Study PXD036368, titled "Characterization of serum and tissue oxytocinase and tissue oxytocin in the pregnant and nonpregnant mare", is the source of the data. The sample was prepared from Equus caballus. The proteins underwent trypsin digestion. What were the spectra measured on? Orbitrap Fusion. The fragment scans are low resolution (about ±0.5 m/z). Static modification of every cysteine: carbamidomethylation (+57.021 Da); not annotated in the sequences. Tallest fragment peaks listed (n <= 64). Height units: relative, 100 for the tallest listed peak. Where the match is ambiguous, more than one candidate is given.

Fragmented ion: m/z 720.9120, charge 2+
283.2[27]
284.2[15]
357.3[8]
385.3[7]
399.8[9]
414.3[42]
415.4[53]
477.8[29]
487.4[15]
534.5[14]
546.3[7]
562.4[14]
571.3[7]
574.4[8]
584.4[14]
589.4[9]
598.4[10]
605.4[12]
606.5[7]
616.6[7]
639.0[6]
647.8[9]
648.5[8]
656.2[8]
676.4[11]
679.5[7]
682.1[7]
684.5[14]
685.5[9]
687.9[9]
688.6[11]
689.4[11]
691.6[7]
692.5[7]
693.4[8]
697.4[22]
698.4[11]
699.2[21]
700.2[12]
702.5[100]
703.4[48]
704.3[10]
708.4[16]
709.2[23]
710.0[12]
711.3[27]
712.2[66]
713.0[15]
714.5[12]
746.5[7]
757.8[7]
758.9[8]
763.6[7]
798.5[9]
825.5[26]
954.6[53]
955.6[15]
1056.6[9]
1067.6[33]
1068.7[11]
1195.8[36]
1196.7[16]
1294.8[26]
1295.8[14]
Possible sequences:
* RVEAQLQELQVK (near certain)
Theoretical neutral mass: 1439.8096 Da
Precursor mass error: -0.1 ppm
Share of listed intensity explained: 40%
Backbone bonds with an ion: 8 of 11
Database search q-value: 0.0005
Protein: Myosin-9 (MYH9, F6X485)
Residues: 1270-1281
Taxon: Equus caballus
Stretches of unproven order: R1-E3, A4-Q5
Fragment ions: 712.2 is parent-H2O++; 954.6 is b8; 1195.8 is b10; 1067.6 is b9; 477.8 is b8++; 1294.8 is b11; 825.5 is b7; 697.4 is b6; 1196.7 is b10 isotope; 487.4 is y4; 955.6 is b8 isotope; 584.4 is b5; 534.5 is b9++; 1295.8 is b11 isotope; 698.4 is b6 isotope; 1068.7 is b9 isotope; 598.4 is y5-H2O or b10++; 1056.6 is y9; 357.3 is a3 or y3-NH3; 679.5 is b6-H2O; 385.3 is b3; 616.6 is y5